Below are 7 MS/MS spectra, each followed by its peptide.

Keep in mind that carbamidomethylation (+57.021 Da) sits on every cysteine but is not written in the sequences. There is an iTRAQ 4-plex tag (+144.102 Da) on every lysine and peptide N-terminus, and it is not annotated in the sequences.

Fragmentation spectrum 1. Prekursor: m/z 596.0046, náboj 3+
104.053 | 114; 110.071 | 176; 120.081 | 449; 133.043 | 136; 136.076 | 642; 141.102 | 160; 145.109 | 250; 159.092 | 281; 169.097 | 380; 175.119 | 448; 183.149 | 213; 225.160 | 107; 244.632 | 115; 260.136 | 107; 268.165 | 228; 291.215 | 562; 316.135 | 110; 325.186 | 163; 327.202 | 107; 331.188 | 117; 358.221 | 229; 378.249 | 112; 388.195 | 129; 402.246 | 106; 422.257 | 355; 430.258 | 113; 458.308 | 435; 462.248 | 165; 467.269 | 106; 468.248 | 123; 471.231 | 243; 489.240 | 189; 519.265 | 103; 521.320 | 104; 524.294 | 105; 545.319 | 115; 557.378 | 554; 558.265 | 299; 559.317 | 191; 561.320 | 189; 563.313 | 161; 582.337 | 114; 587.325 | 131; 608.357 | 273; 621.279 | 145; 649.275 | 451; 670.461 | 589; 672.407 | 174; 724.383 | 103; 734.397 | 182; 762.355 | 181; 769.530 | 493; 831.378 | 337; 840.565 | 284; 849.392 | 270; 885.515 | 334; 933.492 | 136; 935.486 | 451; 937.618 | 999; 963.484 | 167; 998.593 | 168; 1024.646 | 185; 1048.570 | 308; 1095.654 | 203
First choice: N[Deamidated]AGTCLSPAVIVGLLR
Confidence: high, 99%
Assignments:
104.053 | 114 (?); 110.071 | 176 (?); 120.081 | 449 (?); 133.043 | 136 (immonium C(cam)); 136.076 | 642 (?); 141.102 | 160 (?); 145.109 | 250 (tag ion); 159.092 | 281 (?); 169.097 | 380 (?); 175.119 | 448 (y1); 183.149 | 213 (?); 225.160 | 107 (?); 244.632 | 115 (?); 260.136 | 107 (b1); 268.165 | 228 (internal PAV); 291.215 | 562 (?); 316.135 | 110 (?); 325.186 | 163 (?); 327.202 | 107 (?); 331.188 | 117 (?); 358.221 | 229 (?); 378.249 | 112 (?); 388.195 | 129 (b3); 402.246 | 106 (?); 422.257 | 355 (?); 430.258 | 113 (?); 458.308 | 435 (y4); 462.248 | 165 (?); 467.269 | 106 (?); 468.248 | 123 (?); 471.231 | 243 (b4-H2O); 489.240 | 189 (b4); 519.265 | 103 (?); 521.320 | 104 (?); 524.294 | 105 (?); 545.319 | 115 (?); 557.378 | 554 (y5); 558.265 | 299 (?); 559.317 | 191 (?); 561.320 | 189 (?); 563.313 | 161 (?); 582.337 | 114 (?); 587.325 | 131 (?); 608.357 | 273 (?); 621.279 | 145 (a5); 649.275 | 451 (b5); 670.461 | 589 (y6); 672.407 | 174 (?); 724.383 | 103 (?); 734.397 | 182 (?); 762.355 | 181 (b6); 769.530 | 493 (y7); 831.378 | 337 (b7-H2O); 840.565 | 284 (y8); 849.392 | 270 (b7); 885.515 | 334 (?); 933.492 | 136 (?); 935.486 | 451 (?); 937.618 | 999 (y9); 963.484 | 167 (?); 998.593 | 168 (?); 1024.646 | 185 (y10); 1048.570 | 308 (?); 1095.654 | 203 (?)

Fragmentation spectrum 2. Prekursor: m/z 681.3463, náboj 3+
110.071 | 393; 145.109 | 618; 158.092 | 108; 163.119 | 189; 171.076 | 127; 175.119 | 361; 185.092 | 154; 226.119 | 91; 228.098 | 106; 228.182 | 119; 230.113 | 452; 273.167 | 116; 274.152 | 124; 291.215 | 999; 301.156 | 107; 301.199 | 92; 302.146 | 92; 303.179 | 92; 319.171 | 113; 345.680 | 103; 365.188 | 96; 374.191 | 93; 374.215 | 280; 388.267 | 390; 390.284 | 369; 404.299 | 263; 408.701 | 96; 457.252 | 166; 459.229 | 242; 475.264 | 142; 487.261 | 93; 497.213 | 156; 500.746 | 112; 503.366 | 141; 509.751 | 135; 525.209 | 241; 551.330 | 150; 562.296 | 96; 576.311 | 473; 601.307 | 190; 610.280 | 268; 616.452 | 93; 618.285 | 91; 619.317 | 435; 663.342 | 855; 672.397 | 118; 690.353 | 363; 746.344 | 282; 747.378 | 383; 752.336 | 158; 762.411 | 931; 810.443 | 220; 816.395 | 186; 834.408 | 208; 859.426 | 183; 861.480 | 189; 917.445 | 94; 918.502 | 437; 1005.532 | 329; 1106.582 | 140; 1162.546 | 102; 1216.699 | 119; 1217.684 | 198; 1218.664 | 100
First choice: SAATSGAGSTTSGVVSGSLGSR isolated at M+1
Confidence: high, 99%
Assignments:
110.071 | 393 (?); 145.109 | 618 (tag ion); 158.092 | 108 (y1-NH3); 163.119 | 189 (?); 171.076 | 127 (?); 175.119 | 361 (y1); 185.092 | 154 (?); 226.119 | 91 (?); 228.098 | 106 (?); 228.182 | 119 (?); 230.113 | 452 (?); 273.167 | 116 (?); 274.152 | 124 (?); 291.215 | 999 (?); 301.156 | 107 (?); 301.199 | 92 (?); 302.146 | 92 (y3-NH3); 303.179 | 92 (b2); 319.171 | 113 (y3); 345.680 | 103 (?); 365.188 | 96 (?); 374.191 | 93 (?); 374.215 | 280 (b3); 388.267 | 390 (?); 390.284 | 369 (?); 404.299 | 263 (?); 408.701 | 96 (?); 457.252 | 166 (b4-H2O); 459.229 | 242 (?); 475.264 | 142 (b4); 487.261 | 93 (?); 497.213 | 156 (?); 500.746 | 112 (?); 503.366 | 141 (?); 509.751 | 135 (?); 525.209 | 241 (?); 551.330 | 150 (?); 562.296 | 96 (b5); 576.311 | 473 (y6); 601.307 | 190 (b6-H2O); 610.280 | 268 (?); 616.452 | 93 (?); 618.285 | 91 (?); 619.317 | 435 (b6); 663.342 | 855 (y7); 672.397 | 118 (?); 690.353 | 363 (b7); 746.344 | 282 (?); 747.378 | 383 (b8); 752.336 | 158 (?); 762.411 | 931 (y8); 810.443 | 220 (?); 816.395 | 186 (b9-H2O); 834.408 | 208 (b9); 859.426 | 183 (?); 861.480 | 189 (y9); 917.445 | 94 (b10-H2O); 918.502 | 437 (y10); 1005.532 | 329 (y11); 1106.582 | 140 (y12); 1162.546 | 102 (b13-H2O); 1216.699 | 119 (?); 1217.684 | 198 (?); 1218.664 | 100 (?)

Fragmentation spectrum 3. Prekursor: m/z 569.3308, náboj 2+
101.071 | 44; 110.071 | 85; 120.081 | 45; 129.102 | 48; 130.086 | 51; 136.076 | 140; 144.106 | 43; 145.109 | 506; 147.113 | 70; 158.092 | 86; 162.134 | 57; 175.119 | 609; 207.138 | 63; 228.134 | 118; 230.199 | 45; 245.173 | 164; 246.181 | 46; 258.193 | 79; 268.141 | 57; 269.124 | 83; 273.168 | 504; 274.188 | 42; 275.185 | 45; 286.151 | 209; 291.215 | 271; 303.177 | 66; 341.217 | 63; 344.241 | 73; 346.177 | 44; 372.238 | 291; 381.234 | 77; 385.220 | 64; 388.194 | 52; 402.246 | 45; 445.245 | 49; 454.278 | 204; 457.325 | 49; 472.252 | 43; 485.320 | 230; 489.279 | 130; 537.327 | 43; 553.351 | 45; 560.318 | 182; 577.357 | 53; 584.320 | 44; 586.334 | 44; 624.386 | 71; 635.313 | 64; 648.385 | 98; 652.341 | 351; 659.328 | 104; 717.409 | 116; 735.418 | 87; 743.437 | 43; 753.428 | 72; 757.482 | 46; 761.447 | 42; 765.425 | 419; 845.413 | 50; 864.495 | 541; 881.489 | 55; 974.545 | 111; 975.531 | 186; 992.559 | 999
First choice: QVIYSVQR isolated at M+1
Confidence: high, 99%
Assignments:
101.071 | 44 (immonium Q); 110.071 | 85 (?); 120.081 | 45 (?); 129.102 | 48 (?); 130.086 | 51 (?); 136.076 | 140 (immonium Y); 144.106 | 43 (?); 145.109 | 506 (tag ion); 147.113 | 70 (?); 158.092 | 86 (y1-NH3); 162.134 | 57 (?); 175.119 | 609 (y1); 207.138 | 63 (?); 228.134 | 118 (internal VQ); 230.199 | 45 (?); 245.173 | 164 (a1); 246.181 | 46 (?); 258.193 | 79 (?); 268.141 | 57 (?); 269.124 | 83 (?); 273.168 | 504 (b1); 274.188 | 42 (?); 275.185 | 45 (?); 286.151 | 209 (y2-NH3); 291.215 | 271 (?); 303.177 | 66 (y2); 341.217 | 63 (?); 344.241 | 73 (a2); 346.177 | 44 (?); 372.238 | 291 (b2); 381.234 | 77 (?); 385.220 | 64 (y3-NH3); 388.194 | 52 (?); 402.246 | 45 (y3); 445.245 | 49 (?); 454.278 | 204 (?); 457.325 | 49 (a3); 472.252 | 43 (y4-NH3); 485.320 | 230 (b3); 489.279 | 130 (y4); 537.327 | 43 (?); 553.351 | 45 (?); 560.318 | 182 (p-NH3^2); 577.357 | 53 (?); 584.320 | 44 (?); 586.334 | 44 (?); 624.386 | 71 (?); 635.313 | 64 (y5-NH3); 648.385 | 98 (b4); 652.341 | 351 (y5); 659.328 | 104 (?); 717.409 | 116 (b5-H2O); 735.418 | 87 (b5); 743.437 | 43 (?); 753.428 | 72 (?); 757.482 | 46 (?); 761.447 | 42 (?); 765.425 | 419 (y6); 845.413 | 50 (?); 864.495 | 541 (y7); 881.489 | 55 (?); 974.545 | 111 (?); 975.531 | 186 (?); 992.559 | 999 (?)

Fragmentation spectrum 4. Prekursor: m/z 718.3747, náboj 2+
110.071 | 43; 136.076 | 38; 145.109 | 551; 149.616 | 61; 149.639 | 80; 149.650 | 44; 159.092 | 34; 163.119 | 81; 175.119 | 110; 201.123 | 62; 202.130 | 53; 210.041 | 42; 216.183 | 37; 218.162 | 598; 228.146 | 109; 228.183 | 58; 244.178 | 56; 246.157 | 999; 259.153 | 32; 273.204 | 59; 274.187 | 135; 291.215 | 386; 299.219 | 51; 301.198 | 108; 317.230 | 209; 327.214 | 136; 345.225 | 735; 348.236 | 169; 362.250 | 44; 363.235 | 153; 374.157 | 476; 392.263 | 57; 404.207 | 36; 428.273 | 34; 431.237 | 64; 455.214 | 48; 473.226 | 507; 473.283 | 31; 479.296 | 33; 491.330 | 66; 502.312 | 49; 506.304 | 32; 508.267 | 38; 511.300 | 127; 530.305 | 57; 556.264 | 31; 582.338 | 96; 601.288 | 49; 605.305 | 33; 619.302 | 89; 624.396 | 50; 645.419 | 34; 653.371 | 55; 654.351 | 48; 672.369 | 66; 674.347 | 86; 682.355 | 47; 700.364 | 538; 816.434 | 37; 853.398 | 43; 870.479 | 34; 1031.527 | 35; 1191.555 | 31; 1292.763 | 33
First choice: VCSQYAAYGK isolated at M+1
Confidence: fairly high, 90%
Assignments:
110.071 | 43 (?); 136.076 | 38 (immonium Y); 145.109 | 551 (tag ion); 149.616 | 61 (?); 149.639 | 80 (?); 149.650 | 44 (?); 159.092 | 34 (?); 163.119 | 81 (?); 175.119 | 110 (?); 201.123 | 62 (?); 202.130 | 53 (?); 210.041 | 42 (?); 216.183 | 37 (a1); 218.162 | 598 (?); 228.146 | 109 (?); 228.183 | 58 (?); 244.178 | 56 (b1); 246.157 | 999 (?); 259.153 | 32 (?); 273.204 | 59 (y1-H2O); 274.187 | 135 (y1-NH3); 291.215 | 386 (y1); 299.219 | 51 (?); 301.198 | 108 (?); 317.230 | 209 (?); 327.214 | 136 (?); 345.225 | 735 (?); 348.236 | 169 (y2); 362.250 | 44 (?); 363.235 | 153 (?); 374.157 | 476 (?); 392.263 | 57 (?); 404.207 | 36 (b2); 428.273 | 34 (?); 431.237 | 64 (?); 455.214 | 48 (?); 473.226 | 507 (b3-H2O); 473.283 | 31 (?); 479.296 | 33 (?); 491.330 | 66 (?); 502.312 | 49 (?); 506.304 | 32 (?); 508.267 | 38 (?); 511.300 | 127 (y3); 530.305 | 57 (?); 556.264 | 31 (?); 582.338 | 96 (y4); 601.288 | 49 (b4-H2O); 605.305 | 33 (?); 619.302 | 89 (b4); 624.396 | 50 (?); 645.419 | 34 (?); 653.371 | 55 (y5); 654.351 | 48 (?); 672.369 | 66 (?); 674.347 | 86 (?); 682.355 | 47 (?); 700.364 | 538 (?); 816.434 | 37 (y6); 853.398 | 43 (b6); 870.479 | 34 (?); 1031.527 | 35 (y8); 1191.555 | 31 (y9); 1292.763 | 33 (?)

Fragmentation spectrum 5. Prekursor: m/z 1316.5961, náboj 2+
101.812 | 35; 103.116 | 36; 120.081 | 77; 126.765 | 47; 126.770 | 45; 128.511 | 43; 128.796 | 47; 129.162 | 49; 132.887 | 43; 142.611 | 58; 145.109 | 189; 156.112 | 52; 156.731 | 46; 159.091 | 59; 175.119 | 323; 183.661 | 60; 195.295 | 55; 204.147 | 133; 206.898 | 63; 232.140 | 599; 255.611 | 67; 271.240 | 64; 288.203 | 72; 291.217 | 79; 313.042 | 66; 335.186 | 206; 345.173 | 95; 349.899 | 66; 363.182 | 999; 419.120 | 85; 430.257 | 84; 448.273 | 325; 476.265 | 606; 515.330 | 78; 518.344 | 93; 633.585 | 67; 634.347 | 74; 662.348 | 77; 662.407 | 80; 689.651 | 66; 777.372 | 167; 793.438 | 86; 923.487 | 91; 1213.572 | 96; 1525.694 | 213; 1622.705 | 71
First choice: SMIWDNTDAQNCEEMFNLLR isolated at M+1
Confidence: fairly high, 85%
Alternative assignments: SMIWDNTDAQN[Deamidated]CEEMFNLLR [very low, 10%]; SMIWDNTDAQ[Deamidated]NCEEMFNLLR [very low, 5%]
Assignments for the leading candidate:
101.812 | 35 (?); 103.116 | 36 (?); 120.081 | 77 (immonium F); 126.765 | 47 (?); 126.770 | 45 (?); 128.511 | 43 (?); 128.796 | 47 (?); 129.162 | 49 (?); 132.887 | 43 (?); 142.611 | 58 (?); 145.109 | 189 (tag ion); 156.112 | 52 (?); 156.731 | 46 (?); 159.091 | 59 (immonium W); 175.119 | 323 (y1); 183.661 | 60 (?); 195.295 | 55 (?); 204.147 | 133 (a1); 206.898 | 63 (?); 232.140 | 599 (b1); 255.611 | 67 (?); 271.240 | 64 (?); 288.203 | 72 (y2); 291.217 | 79 (?); 313.042 | 66 (?); 335.186 | 206 (a2); 345.173 | 95 (b2-H2O); 349.899 | 66 (?); 363.182 | 999 (b2); 419.120 | 85 (internal CEE); 430.257 | 84 (?); 448.273 | 325 (a3); 476.265 | 606 (b3); 515.330 | 78 (y4); 518.344 | 93 (?); 633.585 | 67 (?); 634.347 | 74 (a4); 662.348 | 77 (b4); 662.407 | 80 (?); 689.651 | 66 (?); 777.372 | 167 (b5); 793.438 | 86 (y6); 923.487 | 91 (?); 1213.572 | 96 (?); 1525.694 | 213 (?); 1622.705 | 71 (y13-NH3)

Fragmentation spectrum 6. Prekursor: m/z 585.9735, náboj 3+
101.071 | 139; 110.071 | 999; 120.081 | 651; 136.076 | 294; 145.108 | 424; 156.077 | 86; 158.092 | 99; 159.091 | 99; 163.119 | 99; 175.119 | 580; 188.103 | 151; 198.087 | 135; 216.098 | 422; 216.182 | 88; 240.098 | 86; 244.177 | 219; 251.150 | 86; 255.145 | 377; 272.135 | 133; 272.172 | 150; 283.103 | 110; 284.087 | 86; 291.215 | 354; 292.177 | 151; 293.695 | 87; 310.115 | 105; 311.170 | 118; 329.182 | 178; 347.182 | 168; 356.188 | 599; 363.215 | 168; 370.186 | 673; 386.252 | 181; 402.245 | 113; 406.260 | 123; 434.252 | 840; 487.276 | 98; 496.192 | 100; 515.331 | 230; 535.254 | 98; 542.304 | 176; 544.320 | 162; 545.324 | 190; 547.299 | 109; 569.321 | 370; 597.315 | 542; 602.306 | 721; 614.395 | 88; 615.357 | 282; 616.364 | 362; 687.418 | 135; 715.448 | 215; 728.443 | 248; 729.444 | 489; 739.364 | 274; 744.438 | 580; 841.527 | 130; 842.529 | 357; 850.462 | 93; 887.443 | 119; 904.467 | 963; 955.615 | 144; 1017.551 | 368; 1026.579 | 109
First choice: VWGN[Deamidated]HLCGATLLNR
Confidence: high, 99%
Assignments:
101.071 | 139 (?); 110.071 | 999 (immonium H); 120.081 | 651 (?); 136.076 | 294 (?); 145.108 | 424 (tag ion); 156.077 | 86 (?); 158.092 | 99 (y1-NH3); 159.091 | 99 (immonium W); 163.119 | 99 (?); 175.119 | 580 (y1); 188.103 | 151 (?); 198.087 | 135 (?); 216.098 | 422 (?); 216.182 | 88 (a1); 240.098 | 86 (?); 244.177 | 219 (b1); 251.150 | 86 (?); 255.145 | 377 (?); 272.135 | 133 (y2-NH3); 272.172 | 150 (?); 283.103 | 110 (?); 284.087 | 86 (?); 291.215 | 354 (?); 292.177 | 151 (?); 293.695 | 87 (?); 310.115 | 105 (internal GN[Deamidated]H); 311.170 | 118 (?); 329.182 | 178 (?); 347.182 | 168 (?); 356.188 | 599 (?); 363.215 | 168 (?); 370.186 | 673 (b5^2); 386.252 | 181 (?); 402.245 | 113 (y3); 406.260 | 123 (?); 434.252 | 840 (?); 487.276 | 98 (b3); 496.192 | 100 (internal WGN[Deamidated]H); 515.331 | 230 (y4); 535.254 | 98 (b8^2); 542.304 | 176 (?); 544.320 | 162 (?); 545.324 | 190 (?); 547.299 | 109 (?); 569.321 | 370 (?); 597.315 | 542 (?); 602.306 | 721 (b4); 614.395 | 88 (?); 615.357 | 282 (?); 616.364 | 362 (?); 687.418 | 135 (y6); 715.448 | 215 (?); 728.443 | 248 (?); 729.444 | 489 (?); 739.364 | 274 (b5); 744.438 | 580 (y7); 841.527 | 130 (?); 842.529 | 357 (?); 850.462 | 93 (?); 887.443 | 119 (y8-NH3); 904.467 | 963 (y8); 955.615 | 144 (?); 1017.551 | 368 (y9); 1026.579 | 109 (?)

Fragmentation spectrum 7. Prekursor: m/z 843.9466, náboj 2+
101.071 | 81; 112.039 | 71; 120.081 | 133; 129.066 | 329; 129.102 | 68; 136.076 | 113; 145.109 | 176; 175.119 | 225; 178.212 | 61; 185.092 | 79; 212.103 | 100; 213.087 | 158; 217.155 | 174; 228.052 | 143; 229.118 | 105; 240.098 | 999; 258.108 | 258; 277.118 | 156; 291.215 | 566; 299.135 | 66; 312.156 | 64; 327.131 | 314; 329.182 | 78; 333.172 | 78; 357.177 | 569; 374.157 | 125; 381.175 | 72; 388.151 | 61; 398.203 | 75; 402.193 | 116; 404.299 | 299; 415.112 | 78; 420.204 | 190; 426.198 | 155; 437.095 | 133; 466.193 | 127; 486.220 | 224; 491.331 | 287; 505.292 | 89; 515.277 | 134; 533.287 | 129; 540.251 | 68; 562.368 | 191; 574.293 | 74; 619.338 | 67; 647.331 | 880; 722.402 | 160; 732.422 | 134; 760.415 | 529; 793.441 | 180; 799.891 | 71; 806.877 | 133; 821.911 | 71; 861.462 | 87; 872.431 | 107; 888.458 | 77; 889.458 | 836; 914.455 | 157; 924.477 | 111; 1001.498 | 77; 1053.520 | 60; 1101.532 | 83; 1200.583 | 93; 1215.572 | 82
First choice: GMSLNLEPDNVGVVV
Confidence: high, 99%
Assignments:
101.071 | 81 (?); 112.039 | 71 (?); 120.081 | 133 (?); 129.066 | 329 (?); 129.102 | 68 (?); 136.076 | 113 (?); 145.109 | 176 (tag ion); 175.119 | 225 (?); 178.212 | 61 (?); 185.092 | 79 (?); 212.103 | 100 (?); 213.087 | 158 (?); 217.155 | 174 (y2); 228.052 | 143 (?); 229.118 | 105 (?); 240.098 | 999 (?); 258.108 | 258 (?); 277.118 | 156 (?); 291.215 | 566 (?); 299.135 | 66 (?); 312.156 | 64 (?); 327.131 | 314 (internal PDN); 329.182 | 78 (?); 333.172 | 78 (b2); 357.177 | 569 (internal NLE); 374.157 | 125 (?); 381.175 | 72 (?); 388.151 | 61 (?); 398.203 | 75 (?); 402.193 | 116 (b3-H2O); 404.299 | 299 (?); 415.112 | 78 (?); 420.204 | 190 (b3); 426.198 | 155 (internal PDNV); 437.095 | 133 (?); 466.193 | 127 (?); 486.220 | 224 (?); 491.331 | 287 (?); 505.292 | 89 (a4); 515.277 | 134 (b4-H2O); 533.287 | 129 (b4); 540.251 | 68 (?); 562.368 | 191 (?); 574.293 | 74 (?); 619.338 | 67 (a5); 647.331 | 880 (b5); 722.402 | 160 (?); 732.422 | 134 (a6); 760.415 | 529 (b6); 793.441 | 180 (?); 799.891 | 71 (?); 806.877 | 133 (?); 821.911 | 71 (?); 861.462 | 87 (a7); 872.431 | 107 (b7-NH3); 888.458 | 77 (?); 889.458 | 836 (b7); 914.455 | 157 (?); 924.477 | 111 (?); 1001.498 | 77 (?); 1053.520 | 60 (?); 1101.532 | 83 (b9); 1200.583 | 93 (?); 1215.572 | 82 (b10)

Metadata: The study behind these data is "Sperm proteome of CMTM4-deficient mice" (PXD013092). The sample under study is from Mus musculus. Sample conditions: material: sperm; itraq mix: Cmtm4 knockout and wild type. Enzyme used for proteolysis: trypsin. Which instrument? Q Exactive.